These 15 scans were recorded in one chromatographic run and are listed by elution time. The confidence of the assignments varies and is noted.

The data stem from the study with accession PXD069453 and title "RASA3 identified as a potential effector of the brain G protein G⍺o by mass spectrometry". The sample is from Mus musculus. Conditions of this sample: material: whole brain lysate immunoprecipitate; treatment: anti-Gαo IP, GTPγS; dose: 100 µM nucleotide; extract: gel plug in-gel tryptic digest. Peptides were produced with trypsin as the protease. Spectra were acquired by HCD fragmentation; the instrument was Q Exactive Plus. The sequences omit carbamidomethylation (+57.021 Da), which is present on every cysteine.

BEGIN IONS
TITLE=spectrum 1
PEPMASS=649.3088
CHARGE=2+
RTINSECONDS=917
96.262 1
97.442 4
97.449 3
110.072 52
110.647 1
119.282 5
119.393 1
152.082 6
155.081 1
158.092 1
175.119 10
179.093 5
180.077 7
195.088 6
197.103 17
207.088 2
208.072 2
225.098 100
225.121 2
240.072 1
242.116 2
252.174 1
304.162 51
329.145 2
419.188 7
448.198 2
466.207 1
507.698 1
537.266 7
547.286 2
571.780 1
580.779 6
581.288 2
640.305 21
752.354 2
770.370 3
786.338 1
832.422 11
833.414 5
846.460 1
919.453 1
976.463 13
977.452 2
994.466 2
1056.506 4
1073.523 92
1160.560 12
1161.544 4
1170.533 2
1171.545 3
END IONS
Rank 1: HSPGSPSTKN(+0.98)ER, 99%
Backbone bonds with an ion: 9 of 11; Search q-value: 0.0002; Precursor neutral mass: 1296.603 Da; Order not fixed by the main ion series: P6-T8
Labelled peaks: y(1) +R (175.119) | y(2) +E (304.162) | y(3) +N(+0.98) (419.188) | y(4) +K (547.286) | y(7) +PST (832.422) | y(8) +S (919.453) | y(9) +G (976.463) | y(10) +P (1073.523) | y(10)(2+) (537.266) | y(11) +S (1160.560) | y(11)(2+) (580.779) | b(2) +HS (225.098) | b(5) +PGS (466.207) | b(10) (994.466) | y(1)-17 (158.092) | y(10)-17 (1056.506) | y(11)-18(2+) (571.780) | b(2)-18 (207.088) | b(5)-18 (448.198) | a(2) (197.103) | precursor-18(2+) (640.305) | internal PG (155.081) | internal SPG (242.116) | internal SPGS (329.145) | immonium H (110.072)

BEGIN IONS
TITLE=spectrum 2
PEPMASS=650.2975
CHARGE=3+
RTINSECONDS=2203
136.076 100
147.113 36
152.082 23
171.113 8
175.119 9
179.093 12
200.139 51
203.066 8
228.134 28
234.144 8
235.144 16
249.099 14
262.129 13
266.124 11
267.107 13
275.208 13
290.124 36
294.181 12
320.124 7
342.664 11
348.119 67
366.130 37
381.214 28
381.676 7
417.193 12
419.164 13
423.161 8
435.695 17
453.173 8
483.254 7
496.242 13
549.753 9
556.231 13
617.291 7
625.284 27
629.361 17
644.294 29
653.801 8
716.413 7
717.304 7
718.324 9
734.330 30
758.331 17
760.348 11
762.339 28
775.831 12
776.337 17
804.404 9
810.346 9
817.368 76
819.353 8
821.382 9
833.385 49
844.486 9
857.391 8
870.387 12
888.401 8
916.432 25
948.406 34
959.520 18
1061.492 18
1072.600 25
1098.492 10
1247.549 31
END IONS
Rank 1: (+42.01)-HQEHKGEIDAHEDSFK, 55%
Precursor neutral mass: 1947.871 Da
Labelled peaks: y(1) +K (147.113) | y(2) +F (294.181) | y(3) +S (381.214) | y(4) +D (496.242) | y(5) +E (625.284) | y(6) +H (762.339) | y(6)(2+) (381.676) | y(7) +A (833.385) | y(7)(2+) (417.193) | y(8) +D (948.406) | y(9) +I (1061.492) | y(11) +GE (1247.549) | y(14)(2+) +EHK (821.382) | b(7) (888.401) | b(2)-18 (290.124) | b(3)-18 (419.164) | b(4)-18 (556.231) | b(5)-18(2+) (342.664) | b(7)-18 (870.387) | b(7)-18(2+) (435.695) | b(9)-18 (1098.492) | b(9)-18(2+) (549.753) | b(11)-18(2+) (653.801) | b(12)-18(2+) (718.324) | b(13)-18(2+) (775.831) | b(13)-17(2+) (776.337) | b(14)-18(2+) (819.353) | a(1) (152.082) | precursor-18(3+) (644.294) | internal DS (203.066) | internal EH-18 (249.099) | internal EH (267.107) | internal DAHE (453.173)

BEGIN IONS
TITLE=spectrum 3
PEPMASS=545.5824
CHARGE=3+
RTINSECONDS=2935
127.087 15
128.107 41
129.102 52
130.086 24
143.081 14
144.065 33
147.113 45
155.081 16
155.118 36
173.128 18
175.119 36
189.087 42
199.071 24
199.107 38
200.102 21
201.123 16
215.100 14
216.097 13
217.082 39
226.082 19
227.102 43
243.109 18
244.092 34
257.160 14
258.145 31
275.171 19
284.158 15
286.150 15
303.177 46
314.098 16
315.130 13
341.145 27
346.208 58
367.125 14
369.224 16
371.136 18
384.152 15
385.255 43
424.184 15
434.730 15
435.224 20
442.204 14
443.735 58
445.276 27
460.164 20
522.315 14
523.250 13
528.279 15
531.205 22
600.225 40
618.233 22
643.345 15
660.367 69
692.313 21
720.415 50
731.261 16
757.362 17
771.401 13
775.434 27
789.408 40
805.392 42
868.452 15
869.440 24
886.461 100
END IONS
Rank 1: N(+0.98)TDQASMPENTVAQK, 90% / NTDQ(+0.98)ASMPENTVAQK, 5%
The peaks do not settle the modification site.
Backbone bonds with an ion: 11 of 14; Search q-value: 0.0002; Precursor neutral mass: 1633.725 Da; Order not fixed by the main ion series: N1-T2, D3-Q4, N10-T11
Labelled peaks for the leading candidate: y(1) +K (147.113) | y(2) +Q (275.171) | y(3) +A (346.208) | y(4) +V (445.276) | y(6) +NT (660.367) | y(7) +E (789.408) | y(8) +P (886.461) | y(8)(2+) (443.735) | b(2) +N(+0.98)T (217.082) | b(4) +DQ (460.164) | b(5) +A (531.205) | b(6) +S (618.233) | y(1)-18 (129.102) | y(1)-17 (130.086) | y(2)-18 (257.160) | y(2)-17 (258.145) | y(6)-17 (643.345) | y(7)-18 (771.401) | y(8)-18 (868.452) | y(8)-17 (869.440) | y(8)-18(2+) (434.730) | y(8)-17(2+) (435.224) | b(2)-18 (199.071) | b(3)-18 (314.098) | b(6)-18 (600.225) | b(7)-18 (731.261) | a(2) (189.087) | internal TV-28 (173.128) | internal PE-28 (199.107) | internal QA (200.102) | internal TV (201.123) | internal NT (216.097) | internal PE (227.102) | internal DQ (244.092) | internal DQA (315.130) | internal PEN (341.145)

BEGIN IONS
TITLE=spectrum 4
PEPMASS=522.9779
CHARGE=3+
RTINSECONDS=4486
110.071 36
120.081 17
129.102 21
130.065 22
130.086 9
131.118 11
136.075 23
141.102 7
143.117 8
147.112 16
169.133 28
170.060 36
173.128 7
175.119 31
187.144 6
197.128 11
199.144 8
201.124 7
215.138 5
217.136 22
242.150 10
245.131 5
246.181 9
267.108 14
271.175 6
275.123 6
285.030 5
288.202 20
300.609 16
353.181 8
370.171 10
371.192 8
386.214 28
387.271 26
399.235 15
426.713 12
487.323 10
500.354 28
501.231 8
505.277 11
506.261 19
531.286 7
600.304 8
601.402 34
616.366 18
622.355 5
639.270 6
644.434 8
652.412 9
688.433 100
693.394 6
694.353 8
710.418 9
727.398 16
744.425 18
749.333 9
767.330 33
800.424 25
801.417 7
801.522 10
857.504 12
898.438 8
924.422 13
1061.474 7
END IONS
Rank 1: unassigned
Precursor neutral mass: 1565.912 Da

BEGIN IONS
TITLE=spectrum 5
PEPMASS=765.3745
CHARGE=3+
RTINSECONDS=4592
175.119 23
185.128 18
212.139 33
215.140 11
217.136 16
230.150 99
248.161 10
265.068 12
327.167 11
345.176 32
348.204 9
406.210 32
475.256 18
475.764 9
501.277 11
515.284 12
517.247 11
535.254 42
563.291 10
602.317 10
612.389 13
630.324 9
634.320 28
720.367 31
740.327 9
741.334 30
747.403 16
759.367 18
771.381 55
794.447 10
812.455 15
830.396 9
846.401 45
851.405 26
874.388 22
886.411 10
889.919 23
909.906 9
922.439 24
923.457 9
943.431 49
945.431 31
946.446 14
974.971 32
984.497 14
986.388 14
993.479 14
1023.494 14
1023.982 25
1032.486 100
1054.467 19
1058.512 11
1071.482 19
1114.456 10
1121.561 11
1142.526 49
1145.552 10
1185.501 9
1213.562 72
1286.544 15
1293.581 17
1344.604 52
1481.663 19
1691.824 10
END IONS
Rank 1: TKN(+0.98)GLSPLHMAAQGDHVECVK at M+1, 90%
Backbone bonds with an ion: 15 of 20; Precursor neutral mass: 2293.102 Da (M+1 peak); Order not fixed by the main ion series: T1-K2, G4-L5, P7-L8, C19-K21
Labelled peaks: y(3) +CVK (406.210) | y(4) +E (535.254) | y(5) +V (634.320) | y(6) +H (771.381) | y(7) +D (886.411) | y(8) +G (943.431) | y(9) +Q (1071.482) | y(10) +A (1142.526) | y(11) +A (1213.562) | y(12) +M (1344.604) | y(13) +H (1481.663) | y(13)(2+) (741.334) | y(15)(2+) +PL (846.401) | y(16)(2+) +S (889.919) | y(18)(2+) +GL (974.971) | y(19)(2+) +N(+0.98) (1032.486) | b(2) +TK (230.150) | b(3) +N(+0.98) (345.176) | b(5) +GL (515.284) | b(6) +S (602.317) | b(8) +PL (812.455) | b(9)(2+) +H (475.256) | b(16)(2+) (830.396) | y(4)-18 (517.247) | y(9)-17 (1054.467) | b(2)-18 (212.139) | b(3)-18 (327.167) | b(8)-18 (794.447) | precursor-17(3+) (759.367) | internal PLH (348.204)

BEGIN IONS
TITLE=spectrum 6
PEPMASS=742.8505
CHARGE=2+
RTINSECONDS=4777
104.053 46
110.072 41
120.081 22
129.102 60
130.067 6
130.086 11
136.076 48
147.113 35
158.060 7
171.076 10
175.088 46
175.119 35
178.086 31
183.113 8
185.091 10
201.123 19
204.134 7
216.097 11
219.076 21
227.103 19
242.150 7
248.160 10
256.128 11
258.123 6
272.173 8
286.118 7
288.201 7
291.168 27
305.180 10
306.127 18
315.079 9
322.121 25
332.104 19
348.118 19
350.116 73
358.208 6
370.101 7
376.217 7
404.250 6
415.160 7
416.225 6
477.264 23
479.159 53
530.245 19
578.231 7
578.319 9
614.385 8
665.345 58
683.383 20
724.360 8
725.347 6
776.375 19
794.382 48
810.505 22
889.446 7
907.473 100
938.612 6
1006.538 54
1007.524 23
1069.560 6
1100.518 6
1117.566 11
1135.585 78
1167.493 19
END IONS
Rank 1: MW(+31.99)EVLESTTQTK, 55% / M(+31.99)WEVLESTTQTK, 35%
The peaks do not settle the modification site.
Precursor neutral mass: 1483.686 Da
Labelled peaks for the leading candidate: y(1) +K (147.113) | y(2) +T (248.160) | y(3) +Q (376.217) | y(4) +T (477.264) | y(5) +T (578.319) | y(6) +S (665.345) | y(7) +E (794.382) | y(8) +L (907.473) | y(9) +V (1006.538) | y(10) +E (1135.585) | b(2) +MW(+31.99) (350.116) | b(3) +E (479.159) | b(4) +V (578.231) | y(1)-18 (129.102) | y(1)-17 (130.086) | y(3)-18 (358.208) | y(7)-18 (776.375) | y(8)-18 (889.446) | y(10)-18 (1117.566) | b(2)-18 (332.104) | a(2) (322.121) | internal W(+31.99)E (348.118) | immonium M (104.053)

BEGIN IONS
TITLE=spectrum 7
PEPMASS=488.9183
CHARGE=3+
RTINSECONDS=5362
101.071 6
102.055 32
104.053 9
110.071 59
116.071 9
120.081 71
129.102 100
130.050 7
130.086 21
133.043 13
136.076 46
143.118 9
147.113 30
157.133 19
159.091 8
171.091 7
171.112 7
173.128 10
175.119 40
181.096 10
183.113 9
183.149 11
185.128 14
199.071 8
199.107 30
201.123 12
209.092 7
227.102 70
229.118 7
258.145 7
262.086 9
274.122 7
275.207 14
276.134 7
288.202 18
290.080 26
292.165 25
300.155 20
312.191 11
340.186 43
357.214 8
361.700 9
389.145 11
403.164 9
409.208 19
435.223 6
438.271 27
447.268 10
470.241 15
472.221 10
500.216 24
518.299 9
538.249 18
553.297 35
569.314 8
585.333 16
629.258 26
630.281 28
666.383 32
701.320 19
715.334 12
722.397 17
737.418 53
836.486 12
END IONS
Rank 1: (+26.02)-EAICEVALDYKK, 90%
Backbone bonds with an ion: 10 of 11; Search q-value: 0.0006; Precursor neutral mass: 1463.733 Da; Order not fixed by the main ion series: E1-A2
Labelled peaks: y(1) +K (147.113) | y(2) +K (275.207) | y(3) +Y (438.271) | y(4) +D (553.297) | y(5) +L (666.383) | y(6) +A (737.418) | y(7) +V (836.486) | b(2) +(+26.02)-EA (227.102) | b(3) +I (340.186) | b(4) +C (500.216) | b(5) +E (629.258) | y(1)-18 (129.102) | y(1)-17 (130.086) | b(2)-18 (209.092) | a(2) (199.107) | a(3) (312.191) | a(4) (472.221) | internal EVA (300.155) | internal CEV (389.145) | internal ICE (403.164) | immonium E (102.055) | immonium C(cam) (133.043) | immonium Y (136.076)

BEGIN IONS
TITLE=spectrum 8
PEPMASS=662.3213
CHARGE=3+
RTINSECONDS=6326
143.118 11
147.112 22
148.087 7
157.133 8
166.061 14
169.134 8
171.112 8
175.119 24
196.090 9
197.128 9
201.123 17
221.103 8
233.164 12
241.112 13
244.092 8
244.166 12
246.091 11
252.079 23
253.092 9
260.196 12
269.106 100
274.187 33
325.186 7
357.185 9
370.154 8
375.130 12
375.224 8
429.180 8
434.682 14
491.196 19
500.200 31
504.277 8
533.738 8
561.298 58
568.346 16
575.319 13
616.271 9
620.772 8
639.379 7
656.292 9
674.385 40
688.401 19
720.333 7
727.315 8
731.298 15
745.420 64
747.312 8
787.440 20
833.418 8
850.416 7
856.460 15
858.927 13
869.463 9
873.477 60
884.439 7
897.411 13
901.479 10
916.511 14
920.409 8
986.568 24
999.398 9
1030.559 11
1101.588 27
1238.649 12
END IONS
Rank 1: MHTTFEHDIQALGTQ(+0.98)VR, 98%
Backbone bonds with an ion: 12 of 16; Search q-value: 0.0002; Precursor neutral mass: 1983.942 Da; Order not fixed by the main ion series: M1-H2, T4-E6, T14-Q15
Labelled peaks: y(1) +R (175.119) | y(2) +V (274.187) | y(4) +TQ(+0.98) (504.277) | y(5) +G (561.298) | y(6) +L (674.385) | y(7) +A (745.420) | y(8) +Q (873.477) | y(9) +I (986.568) | y(10) +D (1101.588) | y(11) +H (1238.649) | y(15)(2+) (858.927) | b(2) +MH (269.106) | b(3) +T (370.154) | b(6) +TFE (747.312) | b(8) +HD (999.398) | b(8)(2+) (500.200) | b(10)(2+) +IQ (620.772) | b(11)(2+) +A (656.292) | y(15)-17(2+) (850.416) | b(8)-18(2+) (491.196) | b(16)-17(2+) (897.411) | a(2) (241.112) | internal LG-28 (143.118) | internal LG (171.112) | internal HD (253.092)

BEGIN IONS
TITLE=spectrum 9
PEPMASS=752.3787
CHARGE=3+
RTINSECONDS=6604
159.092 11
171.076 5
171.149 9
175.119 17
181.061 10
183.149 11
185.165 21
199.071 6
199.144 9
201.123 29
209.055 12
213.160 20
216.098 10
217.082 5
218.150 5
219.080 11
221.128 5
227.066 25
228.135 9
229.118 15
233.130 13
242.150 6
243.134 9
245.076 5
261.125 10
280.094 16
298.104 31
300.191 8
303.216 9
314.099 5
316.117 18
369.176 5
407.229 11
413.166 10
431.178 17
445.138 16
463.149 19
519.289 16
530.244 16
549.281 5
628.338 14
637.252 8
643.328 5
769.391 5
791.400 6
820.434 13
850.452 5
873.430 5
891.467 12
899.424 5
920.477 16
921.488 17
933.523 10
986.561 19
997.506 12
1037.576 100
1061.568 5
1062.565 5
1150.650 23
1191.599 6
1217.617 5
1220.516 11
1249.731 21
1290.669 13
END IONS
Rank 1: (+42.01)-DSAM(+15.99)IDDTVVIPSHQVSALAK, 40%
Precursor neutral mass: 2254.114 Da
Labelled peaks: y(2) +AK (218.150) | y(10) (1037.576) | y(10)(2+) (519.289) | y(11) +I (1150.650) | y(12) +V (1249.731) | b(2) +(+42.01)-DS (245.076) | b(3) +A (316.117) | b(4) +M(+15.99) (463.149) | y(2)-17 (201.123) | y(19)-17(2+) (997.506) | b(2)-18 (227.066) | b(3)-18 (298.104) | b(4)-18 (445.138) | a(2) (217.082) | internal TVV (300.191) | internal DDTV (431.178) | internal PSHQV (549.281)

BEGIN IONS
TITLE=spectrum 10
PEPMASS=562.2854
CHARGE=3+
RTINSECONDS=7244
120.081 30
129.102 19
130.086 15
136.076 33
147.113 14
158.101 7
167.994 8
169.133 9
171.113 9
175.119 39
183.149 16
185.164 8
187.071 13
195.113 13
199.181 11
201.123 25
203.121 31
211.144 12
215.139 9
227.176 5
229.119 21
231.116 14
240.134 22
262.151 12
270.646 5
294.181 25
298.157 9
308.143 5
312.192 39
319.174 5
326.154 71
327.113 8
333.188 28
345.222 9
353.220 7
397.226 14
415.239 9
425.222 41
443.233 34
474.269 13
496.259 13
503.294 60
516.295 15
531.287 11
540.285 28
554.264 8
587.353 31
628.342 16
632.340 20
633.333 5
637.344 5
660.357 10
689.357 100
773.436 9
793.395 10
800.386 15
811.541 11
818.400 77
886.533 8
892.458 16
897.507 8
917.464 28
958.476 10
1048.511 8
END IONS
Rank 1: (+26.02)-LATMPPMVEGEGLASR, 90%
Backbone bonds with an ion: 13 of 15; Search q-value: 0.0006; Precursor neutral mass: 1683.834 Da; Order not fixed by the main ion series: L1-A2, G12-L13
Labelled peaks: y(1) +R (175.119) | y(2) +S (262.151) | y(3) +A (333.188) | y(5) +GL (503.294) | y(6) +E (632.340) | y(7) +G (689.357) | y(8) +E (818.400) | y(9) +V (917.464) | y(10) +M (1048.511) | b(2) +(+26.02)-LA (211.144) | b(3) +T (312.192) | b(4) +M (443.233) | b(5) +P (540.285) | b(6) +P (637.344) | y(8)-18 (800.386) | b(3)-18 (294.181) | b(4)-18 (425.222) | a(2) (183.149) | a(4) (415.239) | internal GL (171.113) | internal EG (187.071) | internal PP (195.113) | internal VE-28 (201.123) | internal MV-28 (203.121) | internal VE (229.119) | internal MV (231.116) | internal MPP (326.154) | internal PPMVE (554.264)

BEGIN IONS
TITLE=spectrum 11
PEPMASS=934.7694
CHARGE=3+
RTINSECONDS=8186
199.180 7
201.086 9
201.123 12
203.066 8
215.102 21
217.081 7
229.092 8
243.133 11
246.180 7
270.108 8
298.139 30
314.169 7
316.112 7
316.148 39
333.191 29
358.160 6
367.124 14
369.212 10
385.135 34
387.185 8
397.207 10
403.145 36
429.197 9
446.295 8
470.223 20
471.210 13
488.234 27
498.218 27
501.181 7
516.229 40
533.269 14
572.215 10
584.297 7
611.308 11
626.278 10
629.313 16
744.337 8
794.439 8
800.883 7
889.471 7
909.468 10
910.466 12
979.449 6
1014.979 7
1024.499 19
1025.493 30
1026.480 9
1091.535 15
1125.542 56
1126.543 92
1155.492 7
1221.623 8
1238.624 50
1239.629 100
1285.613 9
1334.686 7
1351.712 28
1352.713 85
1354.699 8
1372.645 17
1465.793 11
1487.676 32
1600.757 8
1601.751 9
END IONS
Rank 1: VDTVNNMADELIN(+0.98)SGHSDAATIAEWK, 90%
Backbone bonds with an ion: 12 of 25; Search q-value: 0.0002; Precursor neutral mass: 2801.286 Da; Order not fixed by the main ion series: V1-D2, V4-M7, D9-L11, G15-H16, S17-D18, A19-I22, A23-E24, W25-K26
Labelled peaks: y(2) +WK (333.191) | y(4) +AE (533.269) | y(8) (889.471) | y(10) +SD (1091.535) | y(12) +GH (1285.613) | y(13) +S (1372.645) | y(14) +N(+0.98) (1487.676) | y(14)(2+) (744.337) | y(15) +I (1600.757) | y(15)(2+) (800.883) | y(18)(2+) +DEL (979.449) | y(19)(2+) +A (1014.979) | b(2) +VD (215.102) | b(3) +T (316.148) | b(3)-18 (298.139) | b(4)-18 (397.207) | b(6)-17 (626.278) | internal IAE (314.169) | internal ADE (316.112) | internal DEL (358.160) | internal ADEL (429.197) | y(15) iso1 (1601.751)

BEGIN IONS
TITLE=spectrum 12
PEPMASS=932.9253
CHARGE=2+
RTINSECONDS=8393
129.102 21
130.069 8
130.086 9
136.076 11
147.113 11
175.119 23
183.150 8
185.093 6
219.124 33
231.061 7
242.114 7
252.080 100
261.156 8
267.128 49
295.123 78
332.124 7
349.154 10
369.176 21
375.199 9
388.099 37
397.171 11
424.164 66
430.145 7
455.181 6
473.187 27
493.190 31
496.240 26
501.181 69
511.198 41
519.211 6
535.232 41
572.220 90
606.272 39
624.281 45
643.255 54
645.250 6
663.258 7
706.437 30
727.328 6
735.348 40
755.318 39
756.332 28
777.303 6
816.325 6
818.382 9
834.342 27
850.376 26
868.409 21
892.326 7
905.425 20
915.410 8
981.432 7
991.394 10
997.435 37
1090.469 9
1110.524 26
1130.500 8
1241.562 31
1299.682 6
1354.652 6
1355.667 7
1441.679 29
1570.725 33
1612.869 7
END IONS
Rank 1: (+26.02)-MHESLMLFDSICNNK, 90%
Backbone bonds with an ion: 12 of 14; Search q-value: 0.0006; Precursor neutral mass: 1863.836 Da; Order not fixed by the main ion series: M1-H2, S10-I11
Labelled peaks: y(1) +K (147.113) | y(2) +N (261.156) | y(3) +N (375.199) | y(4) +C (535.232) | y(6) +SI (735.348) | y(7) +D (850.376) | y(8) +F (997.435) | y(9) +L (1110.524) | y(10) +M (1241.562) | y(11) +L (1354.652) | y(12) +S (1441.679) | y(13) +E (1570.725) | b(2) +(+26.02)-MH (295.123) | b(3) +E (424.164) | b(4) +S (511.198) | b(5) +L (624.281) | b(6) +M (755.318) | b(7) +L (868.409) | b(9) +FD (1130.500) | y(1)-18 (129.102) | y(1)-17 (130.086) | b(4)-18 (493.190) | b(5)-18 (606.272) | a(1) (130.069) | a(2) (267.128) | a(6) (727.328) | y(11) iso1 (1355.667)

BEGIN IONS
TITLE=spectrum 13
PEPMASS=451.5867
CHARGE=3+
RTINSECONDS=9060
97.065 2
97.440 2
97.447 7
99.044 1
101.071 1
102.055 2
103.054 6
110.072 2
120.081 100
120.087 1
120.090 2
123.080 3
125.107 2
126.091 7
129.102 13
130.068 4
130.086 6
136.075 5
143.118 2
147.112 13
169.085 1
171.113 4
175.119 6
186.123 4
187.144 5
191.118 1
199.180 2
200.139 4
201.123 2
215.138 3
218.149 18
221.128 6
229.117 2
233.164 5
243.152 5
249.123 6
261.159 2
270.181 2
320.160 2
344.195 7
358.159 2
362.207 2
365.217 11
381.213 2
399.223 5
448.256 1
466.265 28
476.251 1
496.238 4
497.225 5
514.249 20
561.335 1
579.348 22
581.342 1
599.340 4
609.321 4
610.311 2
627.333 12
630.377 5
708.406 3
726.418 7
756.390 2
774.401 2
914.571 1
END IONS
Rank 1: (+42.01)-KVEDLFLTFAK, 90%
Backbone bonds with an ion: 10 of 10; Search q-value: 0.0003; Precursor neutral mass: 1351.738 Da; Order not fixed by the main ion series: none
Labelled peaks: y(1) +K (147.112) | y(2) +A (218.149) | y(3) +F (365.217) | y(4) +T (466.265) | y(5) +L (579.348) | y(6) +F (726.418) | b(1) +(+42.01)-K (171.113) | b(2) +V (270.181) | b(3) +E (399.223) | b(4) +D (514.249) | b(5) +L (627.333) | b(6) +F (774.401) | y(1)-18 (129.102) | y(1)-17 (130.086) | y(2)-18 (200.139) | y(2)-17 (201.123) | y(4)-18 (448.256) | y(5)-18 (561.335) | y(6)-18 (708.406) | b(3)-18 (381.213) | b(4)-18 (496.238) | b(4)-17 (497.225) | b(5)-18 (609.321) | b(5)-17 (610.311) | b(6)-18 (756.390) | a(1) (143.118) | a(5) (599.340) | internal LT-28 (187.144) | internal LT (215.138) | internal TF-28 (221.128) | internal VE (229.117) | internal LF-28 (233.164) | internal TF (249.123) | internal LF (261.159) | internal TFA (320.160) | internal FLT-18 (344.195) | internal EDL (358.159) | internal FLT (362.207) | immonium E (102.055) | immonium F (120.081)

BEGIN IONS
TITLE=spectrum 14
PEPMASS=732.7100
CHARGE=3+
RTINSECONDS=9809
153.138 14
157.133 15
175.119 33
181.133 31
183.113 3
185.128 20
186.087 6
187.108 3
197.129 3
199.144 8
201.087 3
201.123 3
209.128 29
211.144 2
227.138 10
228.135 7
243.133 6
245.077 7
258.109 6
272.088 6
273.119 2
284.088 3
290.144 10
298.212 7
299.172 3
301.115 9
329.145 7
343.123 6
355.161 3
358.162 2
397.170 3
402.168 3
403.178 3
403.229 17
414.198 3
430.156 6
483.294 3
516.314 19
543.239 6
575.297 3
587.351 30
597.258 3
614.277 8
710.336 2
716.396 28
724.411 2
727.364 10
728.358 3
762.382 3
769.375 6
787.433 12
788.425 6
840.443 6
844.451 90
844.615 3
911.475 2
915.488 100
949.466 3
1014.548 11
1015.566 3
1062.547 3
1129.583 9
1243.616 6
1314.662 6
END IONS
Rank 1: unknown
Precursor neutral mass: 2195.108 Da

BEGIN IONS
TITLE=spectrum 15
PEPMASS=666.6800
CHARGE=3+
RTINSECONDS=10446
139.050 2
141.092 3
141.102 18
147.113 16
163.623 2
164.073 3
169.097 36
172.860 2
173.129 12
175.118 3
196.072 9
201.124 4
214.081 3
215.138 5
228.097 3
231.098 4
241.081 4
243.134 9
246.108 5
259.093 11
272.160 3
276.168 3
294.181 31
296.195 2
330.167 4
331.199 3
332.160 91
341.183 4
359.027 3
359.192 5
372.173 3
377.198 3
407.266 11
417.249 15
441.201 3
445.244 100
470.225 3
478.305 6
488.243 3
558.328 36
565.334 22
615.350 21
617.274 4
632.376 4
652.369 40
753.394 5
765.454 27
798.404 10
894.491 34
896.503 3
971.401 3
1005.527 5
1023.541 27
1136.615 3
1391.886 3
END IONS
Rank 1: (+26.02)-AAYLLGCSLEELSSAIFK, 90%
Backbone bonds with an ion: 15 of 17; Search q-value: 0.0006; Precursor neutral mass: 1997.018 Da; Order not fixed by the main ion series: A1-A2, C7-S8
Labelled peaks: y(1) +K (147.113) | y(2) +F (294.181) | y(3) +I (407.266) | y(4) +A (478.305) | y(5) +S (565.334) | y(6) +S (652.369) | y(7) +L (765.454) | y(8) +E (894.491) | y(9) +E (1023.541) | y(10) +L (1136.615) | b(2) +(+26.02)-AA (169.097) | b(3) +Y (332.160) | b(4) +L (445.244) | b(5) +L (558.328) | b(6) +G (615.350) | y(2)-18 (276.168) | y(9)-18 (1005.527) | a(2) (141.102) | a(4) (417.249) | internal SL-28 (173.129) | internal SL (201.124) | internal LE-28 (215.138) | internal SSA-18 (228.097) | internal EE-28 (231.098) | internal EE-18 (241.081) | internal LE (243.134) | internal SSA (246.108) | internal EE (259.093) | internal SAI (272.160) | internal SLE (330.167) | internal LSSA (359.192)